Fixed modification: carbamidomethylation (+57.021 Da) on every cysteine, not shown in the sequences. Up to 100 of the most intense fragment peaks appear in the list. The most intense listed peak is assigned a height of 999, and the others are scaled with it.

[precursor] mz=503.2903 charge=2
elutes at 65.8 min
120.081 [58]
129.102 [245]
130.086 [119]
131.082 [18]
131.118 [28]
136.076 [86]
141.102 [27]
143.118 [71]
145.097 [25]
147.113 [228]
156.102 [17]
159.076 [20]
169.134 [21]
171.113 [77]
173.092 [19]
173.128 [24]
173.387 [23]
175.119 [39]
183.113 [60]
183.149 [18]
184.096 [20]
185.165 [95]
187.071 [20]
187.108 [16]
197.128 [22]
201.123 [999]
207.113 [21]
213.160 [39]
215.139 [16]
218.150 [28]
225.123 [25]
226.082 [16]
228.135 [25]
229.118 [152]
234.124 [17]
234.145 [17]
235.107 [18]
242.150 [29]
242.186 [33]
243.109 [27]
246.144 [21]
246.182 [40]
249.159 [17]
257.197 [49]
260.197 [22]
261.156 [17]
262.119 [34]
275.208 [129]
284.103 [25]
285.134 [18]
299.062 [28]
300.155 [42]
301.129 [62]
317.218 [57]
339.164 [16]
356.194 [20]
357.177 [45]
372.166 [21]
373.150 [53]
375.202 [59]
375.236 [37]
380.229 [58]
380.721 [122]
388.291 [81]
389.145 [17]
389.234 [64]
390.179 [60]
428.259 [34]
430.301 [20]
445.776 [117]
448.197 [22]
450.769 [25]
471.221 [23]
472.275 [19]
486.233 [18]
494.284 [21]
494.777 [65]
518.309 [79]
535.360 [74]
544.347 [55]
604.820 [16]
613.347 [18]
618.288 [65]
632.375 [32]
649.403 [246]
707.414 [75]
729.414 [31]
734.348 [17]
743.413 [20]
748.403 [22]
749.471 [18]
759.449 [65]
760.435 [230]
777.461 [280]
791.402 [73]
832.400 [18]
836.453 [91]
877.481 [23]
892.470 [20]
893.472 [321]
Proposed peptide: DLQNFLKK
Match confidence: good
Lower-ranked matches: DLQNFIKK (speculative)
PTMs: none; Calculated monoisotopic mass: 1004.5655 Da; Precursor mass error: +0.6 ppm; Order taken from the database: none
Fragment matches (first sequence): y1 (147.11), y2 (275.21), y3 (388.29), y4 (535.36), y5 (649.40), y6 (777.46), y6^2+ (389.23), y7^2+ (445.78), b2 (229.12), b3 (357.18), b4 (471.22), b5 (618.29), y1-H2O (129.10), y1-NH3 (130.09), y2-H2O (257.20), y5-NH3 (632.38), y6-NH3 (760.44), y6-NH3^2+ (380.72), b3-H2O (339.16), a2 (201.12), prec-H2O^2+ (494.28), prec-NH3^2+ (494.78), int NF-CO (234.12), int LQ (242.15), int LK (242.19), int QN (243.11), int NF (262.12), int LQN (356.19), int NFL (375.20), int QNF (390.18), imm F (120.08)

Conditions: The digest was prepared with trypsin. The spectra come from Orbitrap Fusion, and fragmentation was by HCD.